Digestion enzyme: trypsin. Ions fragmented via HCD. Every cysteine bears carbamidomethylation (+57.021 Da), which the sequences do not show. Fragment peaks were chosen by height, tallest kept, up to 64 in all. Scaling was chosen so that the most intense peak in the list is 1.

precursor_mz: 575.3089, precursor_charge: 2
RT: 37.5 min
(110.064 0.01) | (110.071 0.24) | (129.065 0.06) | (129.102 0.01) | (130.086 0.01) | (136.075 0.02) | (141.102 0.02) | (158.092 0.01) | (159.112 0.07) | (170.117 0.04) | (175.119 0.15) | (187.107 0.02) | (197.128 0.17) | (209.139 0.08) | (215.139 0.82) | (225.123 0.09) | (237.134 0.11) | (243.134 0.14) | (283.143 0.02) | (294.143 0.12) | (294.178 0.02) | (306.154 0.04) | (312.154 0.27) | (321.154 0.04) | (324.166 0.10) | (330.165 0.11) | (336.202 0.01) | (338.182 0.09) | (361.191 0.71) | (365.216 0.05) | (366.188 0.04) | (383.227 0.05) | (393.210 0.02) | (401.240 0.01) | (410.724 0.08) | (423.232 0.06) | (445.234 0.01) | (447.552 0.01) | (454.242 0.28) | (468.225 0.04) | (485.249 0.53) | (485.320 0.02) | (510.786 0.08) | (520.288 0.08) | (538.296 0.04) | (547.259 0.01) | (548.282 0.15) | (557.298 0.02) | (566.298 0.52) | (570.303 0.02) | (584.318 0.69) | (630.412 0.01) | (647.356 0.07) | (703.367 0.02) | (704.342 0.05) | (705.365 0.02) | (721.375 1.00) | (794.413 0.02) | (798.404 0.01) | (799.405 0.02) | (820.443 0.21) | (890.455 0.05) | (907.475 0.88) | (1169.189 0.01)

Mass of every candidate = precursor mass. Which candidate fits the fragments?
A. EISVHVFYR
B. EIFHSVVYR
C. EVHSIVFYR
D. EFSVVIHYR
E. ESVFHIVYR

A
b and y ion matches: 13 for A, 6 for B, 6 for C, 3 for D and 3 for E.

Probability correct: 90%
Fragment assignments:
  110.07 imm(H)
  136.08 imm(Y)
  158.09 y(1)-NH3
  159.11 int SV-CO
  175.12 y(1)
  187.11 int SV
  209.14 int VH-CO
  215.14 a(2)
  225.12 b(2)-H2O
  237.13 int VH
  243.13 b(2)
  306.15 int SVH-H2O
  312.15 b(3)-H2O
  321.15 y(2)-NH3
  324.17 int SVH
  330.17 b(3)
  336.20 int VHV
  338.18 y(2)
  361.19 y(5)++
  410.72 y(6)++
  423.23 int SVHV
  445.23 y(7)-H2O++
  454.24 y(7)++
  468.23 y(3)-NH3
  485.25 y(3)
  510.79 y(8)++
  548.28 b(5)-H2O
  584.32 y(4)
  721.38 y(5)
  794.41 b(7)-H2O
  820.44 y(6)
  890.46 y(7)-NH3
  907.48 y(7)